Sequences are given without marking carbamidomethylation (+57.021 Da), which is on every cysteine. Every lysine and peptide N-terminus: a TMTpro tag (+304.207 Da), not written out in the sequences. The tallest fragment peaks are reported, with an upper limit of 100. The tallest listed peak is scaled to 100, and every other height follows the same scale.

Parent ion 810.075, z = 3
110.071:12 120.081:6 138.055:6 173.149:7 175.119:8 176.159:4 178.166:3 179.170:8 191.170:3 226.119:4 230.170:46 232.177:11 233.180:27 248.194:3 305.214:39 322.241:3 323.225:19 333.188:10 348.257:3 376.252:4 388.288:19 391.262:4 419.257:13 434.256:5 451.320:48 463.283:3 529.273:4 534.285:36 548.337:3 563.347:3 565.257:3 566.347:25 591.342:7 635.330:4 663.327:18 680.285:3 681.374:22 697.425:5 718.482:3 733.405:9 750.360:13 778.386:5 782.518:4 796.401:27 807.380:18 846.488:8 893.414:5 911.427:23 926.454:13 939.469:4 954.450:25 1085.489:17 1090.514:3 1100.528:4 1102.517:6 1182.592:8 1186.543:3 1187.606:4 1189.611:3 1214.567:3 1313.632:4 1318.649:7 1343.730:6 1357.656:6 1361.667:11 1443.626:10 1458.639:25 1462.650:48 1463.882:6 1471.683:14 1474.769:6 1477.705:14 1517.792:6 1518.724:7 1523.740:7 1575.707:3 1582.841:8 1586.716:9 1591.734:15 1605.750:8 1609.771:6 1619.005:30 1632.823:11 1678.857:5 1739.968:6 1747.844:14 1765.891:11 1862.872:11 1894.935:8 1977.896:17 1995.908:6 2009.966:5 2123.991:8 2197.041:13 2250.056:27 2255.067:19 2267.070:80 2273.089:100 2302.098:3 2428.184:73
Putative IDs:
  NDESGFMKDDDDK (confidence 0.99)
PTMs: only the fixed ones | Chemical formula: C84[13C]21H165N19[15N]6O37S | Matched intensity: 35% | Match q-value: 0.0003 | From protein: Pro-MCH (Pmch, P14200) | Location: 68-80 | Residues the ladder does not order: none
Fragment matches:
* 120.081 = imm(F)
* 305.214 = cleaved tag
* 391.262 = a1
* 419.257 = b1
* 451.320 = y1
* 534.285 = b2
* 548.337 = y2-18
* 566.347 = y2
* 635.330 = a3
* 663.327 = b3
* 681.374 = y3
* 750.360 = b4
* 778.386 = y4-18
* 796.401 = y4
* 807.380 = b5
* 893.414 = y5-18
* 911.427 = y5
* 926.454 = a6
* 954.450 = b6
* 1085.489 = b7
* 1343.730 = y6
* 1474.769 = y7
* 1517.792 = b8
* 1632.823 = b9
* 1678.857 = y9
* 1747.844 = b10
* 1765.891 = y10
* 1862.872 = b11
* 1894.935 = y11
* 1977.896 = b12
* 2009.966 = y12

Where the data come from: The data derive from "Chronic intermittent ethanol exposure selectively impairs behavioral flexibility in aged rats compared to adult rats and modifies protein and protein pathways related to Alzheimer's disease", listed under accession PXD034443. Sample from Rattus norvegicus. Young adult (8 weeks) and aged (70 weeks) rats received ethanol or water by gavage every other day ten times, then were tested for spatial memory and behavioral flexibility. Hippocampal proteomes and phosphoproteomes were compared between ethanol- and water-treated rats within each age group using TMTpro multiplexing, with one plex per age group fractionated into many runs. Sample conditions: material: hippocampus; time: young adult (8 weeks old at start); tmt mix: ethanol gavage and water gavage rats; fraction: 15. The protease here was trypsin. The measurements were made on Q Exactive HF.